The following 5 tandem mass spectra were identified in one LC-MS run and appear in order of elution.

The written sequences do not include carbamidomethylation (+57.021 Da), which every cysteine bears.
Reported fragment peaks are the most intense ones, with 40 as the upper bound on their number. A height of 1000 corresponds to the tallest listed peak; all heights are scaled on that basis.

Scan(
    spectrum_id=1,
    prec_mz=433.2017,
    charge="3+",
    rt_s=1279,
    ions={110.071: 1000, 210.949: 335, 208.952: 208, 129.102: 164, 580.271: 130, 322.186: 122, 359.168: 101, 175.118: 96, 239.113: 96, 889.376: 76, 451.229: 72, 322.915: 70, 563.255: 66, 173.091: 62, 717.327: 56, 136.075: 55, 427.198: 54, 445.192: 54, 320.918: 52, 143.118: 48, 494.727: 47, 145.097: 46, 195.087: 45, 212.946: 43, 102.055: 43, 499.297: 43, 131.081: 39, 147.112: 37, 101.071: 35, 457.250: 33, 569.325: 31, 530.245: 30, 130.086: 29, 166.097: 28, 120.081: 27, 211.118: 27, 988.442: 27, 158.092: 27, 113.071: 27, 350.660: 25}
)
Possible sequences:
- HTAVGDHEEFR [99%]
Backbone bonds with an ion: 8 of 10
Protein match: Condensin complex subunit 2 (NCAPH, Q15003)
Residues: 381-391
Order taken from the database: H1-T2, G5-D6
Fragment assignments:
175.118: y1
322.186: y2
451.229: y3
580.271: y4
717.327: y5
359.168: y5 2+
889.376: y7
445.192: y7 2+
988.442: y8
494.727: y8 2+
530.245: y9 2+
239.113: b2
158.092: y1-NH3
563.255: b6-H2O
350.660: b7-H2O 2+
211.118: a2
427.198: parent-H2O 3+
145.097: internal TA-CO
173.091: internal TA
102.055: imm(E)
110.071: imm(H)
120.081: imm(F)

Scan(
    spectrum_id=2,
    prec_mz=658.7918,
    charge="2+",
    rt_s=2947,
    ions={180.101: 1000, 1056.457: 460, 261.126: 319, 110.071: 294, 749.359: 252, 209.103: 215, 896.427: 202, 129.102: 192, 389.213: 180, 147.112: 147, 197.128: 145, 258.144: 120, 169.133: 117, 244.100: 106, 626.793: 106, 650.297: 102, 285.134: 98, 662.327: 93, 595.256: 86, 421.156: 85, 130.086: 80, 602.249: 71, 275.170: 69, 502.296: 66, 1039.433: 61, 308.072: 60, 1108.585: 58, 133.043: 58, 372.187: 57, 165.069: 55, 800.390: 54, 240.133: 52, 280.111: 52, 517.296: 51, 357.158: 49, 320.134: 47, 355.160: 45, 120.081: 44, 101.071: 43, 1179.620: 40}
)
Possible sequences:
- LM[Oxidation]CFSCLNQK [99%]
Backbone bonds with an ion: 9 of 9
Protein match: Lymphocyte antigen 6E (LY6E, Q16553)
Residues: 21-30
Order taken from the database: none
Fragment assignments:
147.112: y1
275.170: y2
389.213: y3
502.296: y4
662.327: y5
749.359: y6
896.427: y7
1056.457: y8
602.249: y9 2+
261.126: b2
421.156: b3
129.102: y1-H2O
130.086: y1-NH3
258.144: y2-NH3
372.187: y3-NH3
1039.433: y8-NH3
197.128: b2-CH4SO
357.158: b3-CH4SO
626.793: parent-CH4SO 2+
308.072: internal M[Oxidation]C
101.071: imm(Q)
120.081: imm(F)
133.043: imm(C(cam))

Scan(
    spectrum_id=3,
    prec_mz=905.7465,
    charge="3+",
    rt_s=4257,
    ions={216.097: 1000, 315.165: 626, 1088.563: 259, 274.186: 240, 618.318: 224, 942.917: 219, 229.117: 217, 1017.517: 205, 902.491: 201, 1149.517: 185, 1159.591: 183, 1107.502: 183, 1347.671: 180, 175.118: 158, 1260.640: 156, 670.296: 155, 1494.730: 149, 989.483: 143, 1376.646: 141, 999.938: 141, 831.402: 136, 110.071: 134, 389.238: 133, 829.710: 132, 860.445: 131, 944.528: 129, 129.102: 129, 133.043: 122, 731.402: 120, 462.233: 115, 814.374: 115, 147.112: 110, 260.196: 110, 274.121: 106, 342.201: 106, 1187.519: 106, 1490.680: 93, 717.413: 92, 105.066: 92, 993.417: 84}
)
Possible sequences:
- LDICSKNPCHNGGLCEEISQEVR [99%]
Backbone bonds with an ion: 15 of 22
Protein match: Lactadherin (MFGE8, Q08431)
Residues: 24-46
Order taken from the database: L1-D2, S5-K6, P8-C9, G12-L14, S19-E21
Fragment assignments:
175.118: y1
274.186: y2
618.318: y5
731.402: y6
860.445: y7
989.483: y8
1149.517: y9
1376.646: y12
1490.680: y13
814.374: y14 2+
942.917: y16 2+
999.938: y17 2+
1107.502: y19 2+
1187.519: y20 2+
829.710: y21 3+
229.117: b2
342.201: b3
831.402: b7
670.296: b11 2+
216.097: internal SQ
274.121: internal IC
110.071: imm(H)
133.043: imm(C(cam))

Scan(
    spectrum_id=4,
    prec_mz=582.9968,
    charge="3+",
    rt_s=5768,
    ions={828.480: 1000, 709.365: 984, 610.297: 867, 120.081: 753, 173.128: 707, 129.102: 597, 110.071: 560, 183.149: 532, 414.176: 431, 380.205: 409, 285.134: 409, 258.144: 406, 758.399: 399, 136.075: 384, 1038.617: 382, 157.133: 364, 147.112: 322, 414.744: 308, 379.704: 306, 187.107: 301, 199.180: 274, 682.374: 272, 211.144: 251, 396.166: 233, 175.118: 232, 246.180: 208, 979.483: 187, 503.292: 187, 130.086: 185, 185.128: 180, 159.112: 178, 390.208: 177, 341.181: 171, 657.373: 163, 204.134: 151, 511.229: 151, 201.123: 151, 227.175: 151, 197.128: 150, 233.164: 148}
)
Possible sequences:
- HFEPVVPLPDKIEVK [99%]
Backbone bonds with an ion: 8 of 14
Protein match: E3 SUMO-protein ligase RanBP2 (RANBP2, P49792)
Residues: 1171-1185
Order taken from the database: H1-F2, P7-L8, P9-E13
Fragment assignments:
147.112: y1
246.180: y2
828.480: y7
414.744: y7 2+
1038.617: y9
285.134: b2
414.176: b3
511.229: b4
610.297: b5
709.365: b6
129.102: y1-H2O
130.086: y1-NH3
396.166: b3-H2O
183.149: internal PL-CO
197.128: internal PV
211.144: internal PL
341.181: internal PDK
682.374: internal PDKIEV
110.071: imm(H)
120.081: imm(F)

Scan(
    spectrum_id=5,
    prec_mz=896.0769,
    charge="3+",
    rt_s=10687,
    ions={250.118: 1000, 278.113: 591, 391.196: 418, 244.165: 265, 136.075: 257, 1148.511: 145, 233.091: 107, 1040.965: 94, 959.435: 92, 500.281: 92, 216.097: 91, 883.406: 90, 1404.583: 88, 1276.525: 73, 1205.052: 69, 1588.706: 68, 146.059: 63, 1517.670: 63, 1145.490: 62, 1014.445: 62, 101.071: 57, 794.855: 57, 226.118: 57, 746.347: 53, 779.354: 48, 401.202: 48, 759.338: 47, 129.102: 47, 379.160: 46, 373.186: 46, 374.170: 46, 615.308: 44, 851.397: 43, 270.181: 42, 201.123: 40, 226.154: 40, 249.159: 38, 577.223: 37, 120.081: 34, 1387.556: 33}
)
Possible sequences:
- NYISQYSEIAIQMMMHMQ[Deamidated]PKEI [90%]
Backbone bonds with an ion: 12 of 21
Protein match: Prosaposin (PSAP, P07602)
Residues: 243-264
Order taken from the database: N1-Y2, S4-Q5, S7-E8, H16-I22
Fragment assignments:
883.406: y7
1014.445: y8
1145.490: y9
1276.525: y10
1404.583: y11
1517.670: y12
759.338: y12 2+
1588.706: y13
794.855: y13 2+
851.397: y14 2+
959.435: y16 2+
1040.965: y17 2+
1148.511: y19 2+
1205.052: y20 2+
278.113: b2
391.196: b3
1387.556: y11-NH3
373.186: b3-H2O
374.170: b3-NH3
250.118: a2
136.075: imm(Y)

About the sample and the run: Organism(s): Homo sapiens. Sample conditions: method: strong cation exchange fractionation; extract: strong cation exchange peptide fraction; fraction: SCX fraction X. The peptide ions were fragmented by HCD.